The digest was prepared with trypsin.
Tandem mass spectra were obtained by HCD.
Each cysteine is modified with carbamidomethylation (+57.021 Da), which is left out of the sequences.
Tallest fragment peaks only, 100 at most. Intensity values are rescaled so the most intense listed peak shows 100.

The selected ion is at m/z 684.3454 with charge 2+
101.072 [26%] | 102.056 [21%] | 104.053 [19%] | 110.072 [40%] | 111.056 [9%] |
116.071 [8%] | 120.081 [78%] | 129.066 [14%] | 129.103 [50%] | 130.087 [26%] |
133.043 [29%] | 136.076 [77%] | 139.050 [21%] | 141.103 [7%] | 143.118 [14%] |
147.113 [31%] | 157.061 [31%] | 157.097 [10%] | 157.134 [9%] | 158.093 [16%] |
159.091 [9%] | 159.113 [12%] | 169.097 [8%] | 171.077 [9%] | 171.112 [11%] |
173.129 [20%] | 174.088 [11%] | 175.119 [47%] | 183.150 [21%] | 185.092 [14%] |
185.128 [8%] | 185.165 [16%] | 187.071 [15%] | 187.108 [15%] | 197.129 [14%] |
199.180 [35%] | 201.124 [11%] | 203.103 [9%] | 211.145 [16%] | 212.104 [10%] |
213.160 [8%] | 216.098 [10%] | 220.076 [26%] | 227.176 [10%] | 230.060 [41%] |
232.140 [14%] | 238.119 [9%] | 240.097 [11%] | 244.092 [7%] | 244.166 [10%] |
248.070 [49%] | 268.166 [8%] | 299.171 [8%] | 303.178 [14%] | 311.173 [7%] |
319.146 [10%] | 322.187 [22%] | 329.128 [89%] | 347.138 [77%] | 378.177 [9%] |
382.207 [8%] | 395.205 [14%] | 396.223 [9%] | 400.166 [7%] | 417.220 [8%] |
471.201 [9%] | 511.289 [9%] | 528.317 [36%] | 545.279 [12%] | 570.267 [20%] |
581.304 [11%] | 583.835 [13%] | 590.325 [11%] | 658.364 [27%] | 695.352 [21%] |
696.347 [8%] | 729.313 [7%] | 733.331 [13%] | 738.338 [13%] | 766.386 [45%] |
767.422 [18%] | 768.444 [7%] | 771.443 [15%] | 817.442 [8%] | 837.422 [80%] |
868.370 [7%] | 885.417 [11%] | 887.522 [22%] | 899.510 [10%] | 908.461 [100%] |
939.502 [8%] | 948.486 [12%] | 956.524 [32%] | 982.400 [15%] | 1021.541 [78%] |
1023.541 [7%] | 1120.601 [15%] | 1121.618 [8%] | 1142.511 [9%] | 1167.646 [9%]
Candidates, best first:
- CSVLAAANSVYGR (very strong, 99%)
Explained intensity: 45%
Backbone bonds with an ion: 10 of 12
Labelled peaks: a1+ (133.043) | imm Y (136.076) | int(LA-CO) (157.134) | y1-NH3+ (158.093) | int(SV-CO) (159.113) | int(SV-H2O) (169.097) | y1+ (175.119) | int(LA) (185.128) | int(VL-CO) (185.165) | int(SV) (187.108) | int(VL) (213.160) | a2+ (220.076) | b2-H2O+ (230.060) | y2+ (232.140) | b2+ (248.070) | a3+ (319.146) | b3-H2O+ (329.128) | b3+ (347.138) | y3-NH3+ (378.177) | y3+ (395.205) | y5+ (581.304) | y6+ (695.352) | y7+ (766.386) | y8+ (837.422) | y9+ (908.461) | y10+ (1021.541) | y11+ (1120.601)